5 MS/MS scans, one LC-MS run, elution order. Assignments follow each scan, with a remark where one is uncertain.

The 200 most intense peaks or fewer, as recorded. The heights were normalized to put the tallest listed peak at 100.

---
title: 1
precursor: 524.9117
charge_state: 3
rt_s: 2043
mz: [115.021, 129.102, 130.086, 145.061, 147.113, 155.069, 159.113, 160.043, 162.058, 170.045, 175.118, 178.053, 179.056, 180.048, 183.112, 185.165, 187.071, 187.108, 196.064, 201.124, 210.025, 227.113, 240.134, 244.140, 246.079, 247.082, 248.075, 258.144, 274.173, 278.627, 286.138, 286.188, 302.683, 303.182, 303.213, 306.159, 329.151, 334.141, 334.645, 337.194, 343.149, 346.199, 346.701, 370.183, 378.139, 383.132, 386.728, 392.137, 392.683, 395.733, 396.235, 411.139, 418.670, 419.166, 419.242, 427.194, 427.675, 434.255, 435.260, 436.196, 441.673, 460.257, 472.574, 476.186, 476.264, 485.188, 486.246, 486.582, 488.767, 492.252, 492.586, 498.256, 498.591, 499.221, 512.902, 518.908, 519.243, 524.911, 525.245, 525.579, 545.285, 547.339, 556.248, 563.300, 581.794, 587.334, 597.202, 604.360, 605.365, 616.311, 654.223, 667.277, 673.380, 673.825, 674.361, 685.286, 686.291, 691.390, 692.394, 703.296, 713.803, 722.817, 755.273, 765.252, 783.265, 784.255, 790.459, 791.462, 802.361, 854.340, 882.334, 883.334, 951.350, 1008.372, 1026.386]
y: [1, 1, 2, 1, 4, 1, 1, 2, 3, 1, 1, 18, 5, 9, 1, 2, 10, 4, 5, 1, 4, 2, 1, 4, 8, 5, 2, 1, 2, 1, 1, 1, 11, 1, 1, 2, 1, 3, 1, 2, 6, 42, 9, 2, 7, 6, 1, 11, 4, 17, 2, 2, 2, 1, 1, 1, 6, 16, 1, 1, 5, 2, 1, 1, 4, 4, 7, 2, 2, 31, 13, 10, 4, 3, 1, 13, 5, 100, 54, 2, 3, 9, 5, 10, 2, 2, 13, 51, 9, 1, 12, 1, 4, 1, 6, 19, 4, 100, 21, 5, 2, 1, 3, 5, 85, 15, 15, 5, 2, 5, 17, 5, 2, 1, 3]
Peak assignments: 147.113 is y1 | 303.213 is y2 | 434.255 is y3 | 547.339 is y4 | 274.173 is y4++ | 604.360 is y5 | 302.683 is y5++ | 691.390 is y6 | 346.199 is y6++ | 790.459 is y7 | 395.733 is y7++ | 460.257 is y8++ | 488.767 is y9++ | 581.794 is y11++ | 244.140 is b2 | 411.139 is b3 | 597.202 is b5 | 654.223 is b6 | 783.265 is b7 | 392.137 is b7++ | 882.334 is b8 | 441.673 is b8++ | 485.188 is b9++ | 1026.386 is b10 | 713.803 is b13++ | 129.102 is y1-H2O | 130.086 is y1-NH3 | 286.188 is y2-NH3 | 587.334 is y5-NH3 | 673.380 is y6-H2O | 674.361 is y6-NH3 | 337.194 is y6-H2O++ | 386.728 is y7-H2O++ | 616.311 is y12-H3PO4++ | 227.113 is b2-NH3 | 370.183 is b4-H3PO4 | 499.221 is b5-H3PO4 | 556.248 is b6-H3PO4 | 278.627 is b6-H3PO4++ | 685.286 is b7-H3PO4 | 765.252 is b7-H2O | 343.149 is b7-H3PO4++ | 383.132 is b7-H2O++ | 392.683 is b8-H3PO4++ | 951.350 is b9-H2O | 436.196 is b9-H3PO4++ | 476.186 is b9-H2O++ | 1008.372 is b10-H2O | 755.273 is a7 | 854.340 is a8 | 492.252 is p-H3PO4+++ | 518.908 is p-H2O+++ | 524.911 is p+++ | 145.061 is internal SG | 159.113 is internal VS-CO | 187.071 is internal GE | 187.108 is internal VS | 240.134 is internal SGL-H2O | 258.144 is internal SGL | 286.138 is internal GEV | 303.182 is y5++ isotope | 346.701 is y6++ isotope | 396.235 is y7++ isotope | 435.260 is y3 isotope | 492.586 is p-H3PO4+++ isotope | 519.243 is p-H2O+++ isotope | 525.245 is p+++ isotope | 525.579 is p+++ 2nd isotope | 605.365 is y5 isotope | 686.291 is b7-H3PO4 isotope | 692.394 is y6 isotope | 791.462 is y7 isotope | 883.334 is b8 isotope
Candidate peptides:
1. SRS[+79.9663]GEGEVSGLMRK (prob. 99%)

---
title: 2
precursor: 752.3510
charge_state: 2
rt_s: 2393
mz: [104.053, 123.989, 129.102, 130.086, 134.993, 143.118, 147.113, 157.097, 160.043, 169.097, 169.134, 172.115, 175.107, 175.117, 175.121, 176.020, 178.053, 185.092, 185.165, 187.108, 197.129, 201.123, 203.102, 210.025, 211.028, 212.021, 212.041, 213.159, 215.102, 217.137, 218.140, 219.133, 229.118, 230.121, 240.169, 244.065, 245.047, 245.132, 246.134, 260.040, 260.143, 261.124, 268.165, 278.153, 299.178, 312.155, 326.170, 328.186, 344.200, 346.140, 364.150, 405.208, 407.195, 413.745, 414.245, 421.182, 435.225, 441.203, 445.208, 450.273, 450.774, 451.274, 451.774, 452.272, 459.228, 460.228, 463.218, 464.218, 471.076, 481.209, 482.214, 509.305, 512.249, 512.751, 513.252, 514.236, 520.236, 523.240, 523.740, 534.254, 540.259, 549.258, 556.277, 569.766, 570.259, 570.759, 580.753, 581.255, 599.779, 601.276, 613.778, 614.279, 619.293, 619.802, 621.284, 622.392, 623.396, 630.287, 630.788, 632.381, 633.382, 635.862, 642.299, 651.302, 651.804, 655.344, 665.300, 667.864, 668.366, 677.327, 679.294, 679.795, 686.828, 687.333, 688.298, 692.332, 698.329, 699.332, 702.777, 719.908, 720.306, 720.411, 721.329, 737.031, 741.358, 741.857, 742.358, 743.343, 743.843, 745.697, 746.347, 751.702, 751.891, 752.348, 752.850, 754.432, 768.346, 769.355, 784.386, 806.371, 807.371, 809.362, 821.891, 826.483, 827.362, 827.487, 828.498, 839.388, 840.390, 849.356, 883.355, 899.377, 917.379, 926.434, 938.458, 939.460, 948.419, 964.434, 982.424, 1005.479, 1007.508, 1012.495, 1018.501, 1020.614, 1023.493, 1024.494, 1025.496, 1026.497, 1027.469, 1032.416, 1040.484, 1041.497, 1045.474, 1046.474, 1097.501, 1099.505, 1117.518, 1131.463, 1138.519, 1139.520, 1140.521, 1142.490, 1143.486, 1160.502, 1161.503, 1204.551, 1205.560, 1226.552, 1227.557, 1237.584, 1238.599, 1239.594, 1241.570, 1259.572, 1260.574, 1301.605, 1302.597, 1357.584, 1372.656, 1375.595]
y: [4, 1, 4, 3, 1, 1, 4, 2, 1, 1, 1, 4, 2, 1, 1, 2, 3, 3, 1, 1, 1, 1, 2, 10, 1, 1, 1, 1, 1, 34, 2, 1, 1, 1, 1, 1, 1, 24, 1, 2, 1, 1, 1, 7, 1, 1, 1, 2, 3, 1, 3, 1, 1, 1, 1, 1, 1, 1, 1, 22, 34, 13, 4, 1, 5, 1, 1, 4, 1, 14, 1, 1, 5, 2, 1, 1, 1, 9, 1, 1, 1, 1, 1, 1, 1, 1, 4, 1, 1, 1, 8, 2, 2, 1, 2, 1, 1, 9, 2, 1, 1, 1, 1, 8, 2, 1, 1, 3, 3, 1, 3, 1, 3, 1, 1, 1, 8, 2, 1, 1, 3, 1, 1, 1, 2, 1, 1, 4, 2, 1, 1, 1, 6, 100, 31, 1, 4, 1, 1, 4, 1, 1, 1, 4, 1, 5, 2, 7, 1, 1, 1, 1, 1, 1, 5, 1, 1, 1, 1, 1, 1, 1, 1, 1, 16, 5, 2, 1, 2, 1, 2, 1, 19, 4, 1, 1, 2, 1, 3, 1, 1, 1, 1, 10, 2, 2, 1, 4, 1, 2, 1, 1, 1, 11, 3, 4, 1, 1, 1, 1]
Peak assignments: 147.113 is y1 | 278.153 is y2 | 407.195 is y3 | 464.218 is y4 | 601.276 is y5 | 698.329 is y6 | 849.356 is y7 | 948.419 is y8 | 1045.474 is y9 | 523.240 is y9++ | 1160.502 is y10 | 580.753 is y10++ | 1259.572 is y11 | 630.287 is y11++ | 1372.656 is y12 | 686.828 is y12++ | 245.132 is b2 | 344.200 is b3 | 459.228 is b4 | 556.277 is b5 | 655.344 is b6 | 806.371 is b7 | 1040.484 is b9 | 1097.501 is b10 | 549.258 is b10++ | 1226.552 is b11 | 613.778 is b11++ | 1357.584 is b12 | 679.294 is b12++ | 129.102 is y1-H2O | 130.086 is y1-NH3 | 260.143 is y2-H2O | 261.124 is y2-NH3 | 1027.469 is y9-H2O | 514.236 is y9-H2O++ | 1142.490 is y10-H2O | 621.284 is y11-H2O++ | 217.137 is a2 | 1012.495 is a9 | 743.343 is p-H2O++ | 752.348 is p++ | 169.134 is internal PV-CO | 185.165 is internal IV-CO | 187.108 is internal VD-CO | 197.129 is internal PV | 213.159 is internal IV | 215.102 is internal VD | 312.155 is internal VDP | 328.186 is internal IVD | 421.182 is internal PHGE | 445.208 is internal PVE[+21.9819]P | 104.053 is imm. M | 218.140 is a2 isotope | 246.134 is b2 isotope | 460.228 is b4 isotope | 523.740 is y9++ isotope | 581.255 is y10++ isotope | 614.279 is b11++ isotope | 630.788 is y11++ isotope | 679.795 is b12++ isotope | 687.333 is y12++ isotope | 699.332 is y6 isotope | 743.843 is p-H2O++ isotope | 752.850 is p++ isotope | 807.371 is b7 isotope | 1046.474 is y9 isotope | 1143.486 is y10-H2O isotope | 1161.503 is y10 isotope | 1227.557 is b11 isotope | 1260.574 is y11 isotope
Candidate peptides:
1. MIVDPVEPHGEMK plus a sodium ion in place of a proton (+21.982 Da), site not determined (prob. 90%)

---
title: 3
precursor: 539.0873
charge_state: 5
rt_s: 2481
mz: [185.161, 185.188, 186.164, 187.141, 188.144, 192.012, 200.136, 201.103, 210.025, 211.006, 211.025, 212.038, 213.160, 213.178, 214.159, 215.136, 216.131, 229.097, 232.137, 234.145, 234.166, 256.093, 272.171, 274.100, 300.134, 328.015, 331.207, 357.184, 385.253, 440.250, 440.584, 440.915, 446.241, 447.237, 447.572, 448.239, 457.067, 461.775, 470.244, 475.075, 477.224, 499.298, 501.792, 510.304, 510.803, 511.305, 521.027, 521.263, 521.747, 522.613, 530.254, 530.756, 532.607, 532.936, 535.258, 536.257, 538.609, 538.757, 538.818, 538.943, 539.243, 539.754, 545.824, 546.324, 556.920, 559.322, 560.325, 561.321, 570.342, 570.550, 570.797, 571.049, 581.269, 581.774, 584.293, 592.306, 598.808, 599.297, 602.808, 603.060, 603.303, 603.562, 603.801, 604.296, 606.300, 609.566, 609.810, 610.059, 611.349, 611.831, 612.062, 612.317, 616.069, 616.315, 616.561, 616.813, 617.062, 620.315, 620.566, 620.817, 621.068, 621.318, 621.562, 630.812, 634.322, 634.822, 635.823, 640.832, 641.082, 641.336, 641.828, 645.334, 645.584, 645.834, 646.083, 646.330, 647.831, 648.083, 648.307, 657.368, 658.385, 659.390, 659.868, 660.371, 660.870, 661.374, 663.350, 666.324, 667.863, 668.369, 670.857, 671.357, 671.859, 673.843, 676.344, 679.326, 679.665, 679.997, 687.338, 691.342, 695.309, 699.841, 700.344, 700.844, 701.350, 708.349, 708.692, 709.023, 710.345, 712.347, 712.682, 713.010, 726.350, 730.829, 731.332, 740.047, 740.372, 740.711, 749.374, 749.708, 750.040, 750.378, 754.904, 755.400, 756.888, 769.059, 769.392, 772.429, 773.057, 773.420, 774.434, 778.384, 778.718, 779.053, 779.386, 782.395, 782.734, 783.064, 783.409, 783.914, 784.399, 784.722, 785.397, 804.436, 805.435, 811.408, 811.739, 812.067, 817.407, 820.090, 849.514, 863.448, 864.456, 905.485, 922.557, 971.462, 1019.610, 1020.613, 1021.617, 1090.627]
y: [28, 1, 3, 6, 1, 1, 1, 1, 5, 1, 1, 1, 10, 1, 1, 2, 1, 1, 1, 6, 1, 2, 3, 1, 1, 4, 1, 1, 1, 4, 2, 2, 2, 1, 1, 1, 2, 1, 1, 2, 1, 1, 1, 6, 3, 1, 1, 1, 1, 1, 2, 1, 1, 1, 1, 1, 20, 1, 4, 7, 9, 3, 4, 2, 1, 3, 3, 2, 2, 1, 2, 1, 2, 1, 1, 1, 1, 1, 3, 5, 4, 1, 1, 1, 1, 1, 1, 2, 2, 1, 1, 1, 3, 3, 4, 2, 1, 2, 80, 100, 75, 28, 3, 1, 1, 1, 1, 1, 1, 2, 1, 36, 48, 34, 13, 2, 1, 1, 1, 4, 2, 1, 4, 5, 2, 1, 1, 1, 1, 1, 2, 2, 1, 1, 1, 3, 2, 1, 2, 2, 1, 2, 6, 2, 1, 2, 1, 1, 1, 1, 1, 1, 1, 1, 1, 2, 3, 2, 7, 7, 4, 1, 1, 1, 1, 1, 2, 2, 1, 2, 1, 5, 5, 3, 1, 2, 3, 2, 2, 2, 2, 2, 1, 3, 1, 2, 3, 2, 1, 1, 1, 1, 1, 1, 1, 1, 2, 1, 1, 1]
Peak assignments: -
Candidate peptides: unidentified

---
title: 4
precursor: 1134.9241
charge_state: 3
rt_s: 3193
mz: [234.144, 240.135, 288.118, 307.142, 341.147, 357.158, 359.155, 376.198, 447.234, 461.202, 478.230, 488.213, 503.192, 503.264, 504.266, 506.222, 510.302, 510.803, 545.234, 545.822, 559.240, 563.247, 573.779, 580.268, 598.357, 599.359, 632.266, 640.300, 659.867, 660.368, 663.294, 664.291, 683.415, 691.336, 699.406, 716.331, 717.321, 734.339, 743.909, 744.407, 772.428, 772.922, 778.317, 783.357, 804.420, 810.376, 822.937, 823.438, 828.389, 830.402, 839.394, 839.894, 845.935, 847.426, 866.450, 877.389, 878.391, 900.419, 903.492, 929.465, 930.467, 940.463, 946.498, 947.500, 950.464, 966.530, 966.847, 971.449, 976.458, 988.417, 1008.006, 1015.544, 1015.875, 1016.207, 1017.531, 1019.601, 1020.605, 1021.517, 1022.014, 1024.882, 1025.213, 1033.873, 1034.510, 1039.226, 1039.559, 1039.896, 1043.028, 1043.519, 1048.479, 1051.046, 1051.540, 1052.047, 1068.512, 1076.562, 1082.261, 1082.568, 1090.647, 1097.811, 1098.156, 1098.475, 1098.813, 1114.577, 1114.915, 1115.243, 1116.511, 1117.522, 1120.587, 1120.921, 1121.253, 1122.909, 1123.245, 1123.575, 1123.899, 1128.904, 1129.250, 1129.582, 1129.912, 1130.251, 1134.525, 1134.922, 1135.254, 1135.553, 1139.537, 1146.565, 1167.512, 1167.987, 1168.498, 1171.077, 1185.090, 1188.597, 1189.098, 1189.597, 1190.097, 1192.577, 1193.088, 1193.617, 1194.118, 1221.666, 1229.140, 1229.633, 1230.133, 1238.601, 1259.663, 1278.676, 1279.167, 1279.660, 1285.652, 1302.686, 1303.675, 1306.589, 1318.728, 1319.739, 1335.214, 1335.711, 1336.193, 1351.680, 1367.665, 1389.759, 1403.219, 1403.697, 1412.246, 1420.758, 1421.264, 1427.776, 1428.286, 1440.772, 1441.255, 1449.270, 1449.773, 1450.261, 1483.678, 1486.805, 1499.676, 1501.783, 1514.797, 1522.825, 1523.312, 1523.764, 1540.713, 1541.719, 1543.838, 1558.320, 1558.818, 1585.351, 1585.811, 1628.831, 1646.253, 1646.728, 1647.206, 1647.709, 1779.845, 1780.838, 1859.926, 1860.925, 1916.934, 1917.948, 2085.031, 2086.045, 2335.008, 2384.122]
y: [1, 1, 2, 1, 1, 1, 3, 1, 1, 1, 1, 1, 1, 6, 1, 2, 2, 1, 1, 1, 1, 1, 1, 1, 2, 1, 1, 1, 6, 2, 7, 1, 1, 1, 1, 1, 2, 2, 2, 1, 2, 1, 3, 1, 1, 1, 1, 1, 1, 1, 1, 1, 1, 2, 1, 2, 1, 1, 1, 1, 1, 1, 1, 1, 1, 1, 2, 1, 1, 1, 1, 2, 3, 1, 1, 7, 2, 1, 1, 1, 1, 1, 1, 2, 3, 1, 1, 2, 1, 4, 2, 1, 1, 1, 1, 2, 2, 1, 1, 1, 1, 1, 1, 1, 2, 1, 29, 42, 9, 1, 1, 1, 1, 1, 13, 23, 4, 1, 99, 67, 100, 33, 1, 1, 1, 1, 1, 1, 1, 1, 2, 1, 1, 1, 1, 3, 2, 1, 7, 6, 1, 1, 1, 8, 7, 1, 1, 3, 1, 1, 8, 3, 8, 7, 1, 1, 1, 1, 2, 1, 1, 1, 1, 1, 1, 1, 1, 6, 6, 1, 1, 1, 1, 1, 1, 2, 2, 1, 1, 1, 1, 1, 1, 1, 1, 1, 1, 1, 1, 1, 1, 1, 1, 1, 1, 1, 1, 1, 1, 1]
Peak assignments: 234.144 is y2 | 598.357 is y6 | 1019.601 is y10 | 510.302 is y10++ | 1090.647 is y11 | 545.822 is y11++ | 1221.666 is y12 | 1318.728 is y13 | 659.867 is y13++ | 1389.759 is y14 | 1486.805 is y15 | 743.909 is y15++ | 1543.838 is y16 | 772.428 is y16++ | 822.937 is y17++ | 866.450 is y18++ | 1051.046 is y22++ | 1193.617 is y24++ | 1229.140 is y25++ | 1278.676 is y26++ | 1335.214 is y27++ | 1420.758 is y28++ | 1449.270 is y29++ | 1522.825 is y30++ | 1558.320 is y31++ | 288.118 is b3 | 359.155 is b4 | 506.222 is b5 | 563.247 is b6 | 734.339 is b7 | 847.426 is b8 | 946.498 is b9 | 1017.531 is b10 | 1146.565 is b11 | 1302.686 is b12 | 1859.926 is b18 | 1916.934 is b19 | 2085.031 is b21 | 1043.028 is b21++ | 2384.122 is b24 | 1192.577 is b24++ | 1367.665 is b27++ | 1403.219 is b28++ | 1628.831 is b33++ | 1120.587 is y23-NH3++ | 1185.090 is y24-NH3++ | 1412.246 is y28-NH3++ | 1440.772 is y29-NH3++ | 341.147 is b4-H2O | 488.213 is b5-H2O | 545.234 is b6-H2O | 716.331 is b7-H2O | 717.321 is b7-NH3 | 830.402 is b8-NH3 | 929.465 is b9-NH3 | 1285.652 is b12-NH3 | 950.464 is b19-NH3++ | 1034.510 is b21-NH3++ | 478.230 is a5 | 1128.904 is p-H2O+++ | 1129.250 is p-NH3+++ | 1134.922 is p+++ | 376.198 is internal FGK[+43.0058] | 447.234 is internal AFGK[+43.0058] | 510.803 is y10++ isotope | 599.359 is y6 isotope | 660.368 is y13++ isotope | 744.407 is y15++ isotope | 823.438 is y17++ isotope | 930.467 is b9-NH3 isotope | 947.500 is b9 isotope | 1020.605 is y10 isotope | 1051.540 is y22++ isotope | 1052.047 is y22++ 2nd isotope | 1129.582 is p-NH3+++ isotope | 1129.912 is p-NH3+++ 2nd isotope | 1130.251 is p-NH3+++ 3rd isotope | 1135.254 is p+++ isotope | 1193.088 is b24++ isotope | 1194.118 is y24++ isotope | 1229.633 is y25++ isotope | 1230.133 is y25++ 2nd isotope | 1279.167 is y26++ isotope | 1279.660 is y26++ 2nd isotope | 1319.739 is y13 isotope | 1335.711 is y27++ isotope | 1421.264 is y28++ isotope | 1449.773 is y29++ isotope | 1558.818 is y31++ isotope | 1860.925 is b18 isotope | 1917.948 is b19 isotope | 2086.045 is b21 isotope
Candidate peptides:
1. SAEAFGK[+43.0058]IVAERPGTNSTGPAPMAPPRAPGPLSK (prob. 90%)

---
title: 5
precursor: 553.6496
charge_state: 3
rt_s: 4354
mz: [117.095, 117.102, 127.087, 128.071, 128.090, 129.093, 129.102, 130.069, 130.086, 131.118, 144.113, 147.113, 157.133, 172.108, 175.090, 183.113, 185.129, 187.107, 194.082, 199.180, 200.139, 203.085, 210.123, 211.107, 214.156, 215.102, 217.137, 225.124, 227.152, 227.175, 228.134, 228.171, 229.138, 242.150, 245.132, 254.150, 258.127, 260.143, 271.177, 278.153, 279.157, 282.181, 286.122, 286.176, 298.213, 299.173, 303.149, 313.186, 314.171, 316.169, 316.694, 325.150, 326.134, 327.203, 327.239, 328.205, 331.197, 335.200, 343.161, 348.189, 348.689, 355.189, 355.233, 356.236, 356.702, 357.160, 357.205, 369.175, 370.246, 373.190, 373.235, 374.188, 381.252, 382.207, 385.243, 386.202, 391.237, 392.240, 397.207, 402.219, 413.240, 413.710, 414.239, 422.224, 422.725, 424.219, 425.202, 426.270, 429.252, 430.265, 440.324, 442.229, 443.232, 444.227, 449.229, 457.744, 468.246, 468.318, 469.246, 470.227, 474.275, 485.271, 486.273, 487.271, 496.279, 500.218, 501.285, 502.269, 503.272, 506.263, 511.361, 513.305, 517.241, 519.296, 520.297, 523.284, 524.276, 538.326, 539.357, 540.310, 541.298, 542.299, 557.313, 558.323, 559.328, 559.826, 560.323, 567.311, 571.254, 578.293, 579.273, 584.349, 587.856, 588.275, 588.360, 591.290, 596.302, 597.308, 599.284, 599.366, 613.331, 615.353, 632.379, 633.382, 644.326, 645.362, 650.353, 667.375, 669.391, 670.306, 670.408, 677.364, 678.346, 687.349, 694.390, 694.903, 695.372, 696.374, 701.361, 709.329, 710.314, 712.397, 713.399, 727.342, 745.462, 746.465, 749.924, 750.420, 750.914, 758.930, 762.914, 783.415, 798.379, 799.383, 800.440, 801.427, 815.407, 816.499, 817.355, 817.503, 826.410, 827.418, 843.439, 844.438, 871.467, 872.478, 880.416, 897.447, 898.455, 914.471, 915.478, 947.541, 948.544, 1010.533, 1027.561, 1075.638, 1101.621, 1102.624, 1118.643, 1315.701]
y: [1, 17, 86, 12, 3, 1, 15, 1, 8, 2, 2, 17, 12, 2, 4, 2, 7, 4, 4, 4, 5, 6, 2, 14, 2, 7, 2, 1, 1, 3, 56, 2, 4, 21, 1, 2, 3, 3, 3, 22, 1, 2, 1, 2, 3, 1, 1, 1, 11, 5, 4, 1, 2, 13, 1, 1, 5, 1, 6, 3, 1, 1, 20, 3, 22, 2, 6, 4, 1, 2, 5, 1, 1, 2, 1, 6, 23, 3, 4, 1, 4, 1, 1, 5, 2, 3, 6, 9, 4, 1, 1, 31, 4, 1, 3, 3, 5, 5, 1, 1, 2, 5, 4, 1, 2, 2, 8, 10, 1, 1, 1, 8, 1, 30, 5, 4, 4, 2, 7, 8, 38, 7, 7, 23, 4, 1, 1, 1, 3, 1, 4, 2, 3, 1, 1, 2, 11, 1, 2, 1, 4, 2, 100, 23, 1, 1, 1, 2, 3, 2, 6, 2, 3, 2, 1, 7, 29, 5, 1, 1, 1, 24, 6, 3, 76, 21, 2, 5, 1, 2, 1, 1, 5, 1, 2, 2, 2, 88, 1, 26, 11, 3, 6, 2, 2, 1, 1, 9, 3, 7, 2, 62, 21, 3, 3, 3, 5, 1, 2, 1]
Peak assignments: 147.113 is y1 | 278.153 is y2 | 391.237 is y3 | 519.296 is y4 | 632.379 is y5 | 316.694 is y5++ | 745.462 is y6 | 373.235 is y6++ | 816.499 is y7 | 947.541 is y8 | 474.275 is y8++ | 1118.643 is y9 | 228.134 is b2 | 327.203 is b3 | 442.229 is b4 | 541.298 is b5 | 712.397 is b6 | 356.702 is b6++ | 843.439 is b7 | 422.224 is b7++ | 914.471 is b8 | 457.744 is b8++ | 1027.561 is b9 | 129.102 is y1-H2O | 130.086 is y1-NH3 | 260.143 is y2-H2O | 501.285 is y4-H2O | 502.269 is y4-NH3 | 615.353 is y5-NH3 | 1101.621 is y9-NH3 | 1315.701 is y11-NH3 | 210.123 is b2-H2O | 211.107 is b2-NH3 | 424.219 is b4-H2O | 425.202 is b4-NH3 | 523.284 is b5-H2O | 524.276 is b5-NH3 | 694.390 is b6-H2O | 695.372 is b6-NH3 | 348.189 is b6-NH3++ | 826.410 is b7-NH3 | 413.710 is b7-NH3++ | 897.447 is b8-NH3 | 449.229 is b8-NH3++ | 1010.533 is b9-NH3 | 200.139 is a2 | 513.305 is a5 | 157.133 is internal AI-CO | 175.090 is internal MA-CO | 185.129 is internal AI | 187.107 is internal VD-CO | 199.180 is internal IL-CO | 203.085 is internal MA | 214.156 is internal LQ-CO | 215.102 is internal VD | 217.137 is internal IM-CO | 227.175 is internal IL | 242.150 is internal LQ | 245.132 is internal IM | 271.177 is internal VK[+43.0058] | 298.213 is internal AIL | 303.149 is internal K[+43.0058]M | 314.171 is internal VDV | 316.169 is internal MAI | 343.161 is internal QVD | 355.233 is internal ILQ | 373.190 is internal QIM | 374.188 is internal K[+43.0058]MA | 386.202 is internal DVK[+43.0058] | 402.219 is internal VK[+43.0058]M | 426.270 is internal AILQ | 429.252 is internal MAIL | 468.318 is internal ILQI | 485.271 is internal VDVK[+43.0058] | 486.273 is internal LQIM | 487.271 is internal K[+43.0058]MAI | 517.241 is internal DVK[+43.0058]M | 229.138 is b2 isotope | 279.157 is y2 isotope | 328.205 is b3 isotope | 348.689 is b6-NH3++ isotope | 356.236 is internal ILQ isotope | 357.205 is b6++ isotope | 392.240 is y3 isotope | 422.725 is b7++ isotope | 443.232 is b4 isotope | 503.272 is y4-NH3 isotope | 520.297 is y4 isotope | 542.299 is b5 isotope | 633.382 is y5 isotope | 696.374 is b6-NH3 isotope | 713.399 is b6 isotope | 746.465 is y6 isotope | 817.503 is y7 isotope | 827.418 is b7-NH3 isotope | 844.438 is b7 isotope | 898.455 is b8-NH3 isotope | 915.478 is b8 isotope | 948.544 is y8 isotope | 1102.624 is y9-NH3 isotope
Candidate peptides:
1. VQVDVK[+43.0058]MAILQIMK (prob. 90%)

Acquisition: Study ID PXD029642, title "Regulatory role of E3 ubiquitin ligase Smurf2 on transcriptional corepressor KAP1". The sample material stems from Homo sapiens. Recorded for this sample: strain: HEK293T; material: cells; genotype: FLAG-KAP1 overexpression. Peptides were produced with trypsin as the protease. The mass spectrometer used was Q Exactive, with HCD as the fragmentation method.